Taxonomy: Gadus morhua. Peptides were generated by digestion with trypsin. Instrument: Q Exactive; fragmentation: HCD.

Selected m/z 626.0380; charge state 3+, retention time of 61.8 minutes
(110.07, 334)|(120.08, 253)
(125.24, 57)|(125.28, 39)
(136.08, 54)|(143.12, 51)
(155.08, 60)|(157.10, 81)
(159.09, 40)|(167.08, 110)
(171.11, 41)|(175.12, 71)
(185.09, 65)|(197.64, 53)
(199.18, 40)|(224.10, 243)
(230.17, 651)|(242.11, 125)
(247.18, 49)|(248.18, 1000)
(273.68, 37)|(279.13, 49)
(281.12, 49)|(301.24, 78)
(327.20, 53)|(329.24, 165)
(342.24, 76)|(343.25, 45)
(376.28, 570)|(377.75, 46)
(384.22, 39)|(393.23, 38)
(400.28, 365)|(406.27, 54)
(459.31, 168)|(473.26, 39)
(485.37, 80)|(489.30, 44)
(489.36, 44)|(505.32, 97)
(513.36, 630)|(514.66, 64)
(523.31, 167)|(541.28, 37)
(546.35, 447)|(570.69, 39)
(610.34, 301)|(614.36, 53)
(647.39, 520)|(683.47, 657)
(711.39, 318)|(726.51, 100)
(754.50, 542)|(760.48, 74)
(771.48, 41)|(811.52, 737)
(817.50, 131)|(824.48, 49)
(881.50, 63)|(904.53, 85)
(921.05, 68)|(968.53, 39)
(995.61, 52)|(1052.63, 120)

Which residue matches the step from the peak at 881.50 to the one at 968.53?
Delta = 87.03; match: serine (S) (residue mass 87.03).

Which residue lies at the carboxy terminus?
Lysine (K).

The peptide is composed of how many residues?
Residue count: 15.

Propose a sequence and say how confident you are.
[TMT6plex]-VAIIGAGPSGLTSM[Oxidation]K[TMT6plex]
Assignment confidence: almost certain, 99%
Could also be: -

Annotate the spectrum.
internal IG-CO 143.12
internal GP 155.08
internal PS-CO 157.10
internal PS-H2O 167.08
internal IG 171.11
internal PS 185.09
internal GPS-H2O 224.10
tag ion 230.17
internal GPS 242.11
a(1) 301.24
b(1) 329.24
y(1) 376.28
b(2) 400.28
y(2)-CH4SO 459.31
a(3) 485.37
b(3) 513.36
y(2) 523.31
y(3)-CH4SO 546.35
y(3) 610.34
y(4)-CH4SO 647.39
b(5) 683.47
y(4) 711.39
a(6) 726.51
b(6) 754.50
y(5)-CH4SO 760.48
b(7) 811.52
y(6)-CH4SO 817.50
y(5) 824.48
y(6) 881.50
y(7)-CH4SO 904.53
y(7) 968.53
b(9) 995.61
b(10) 1052.63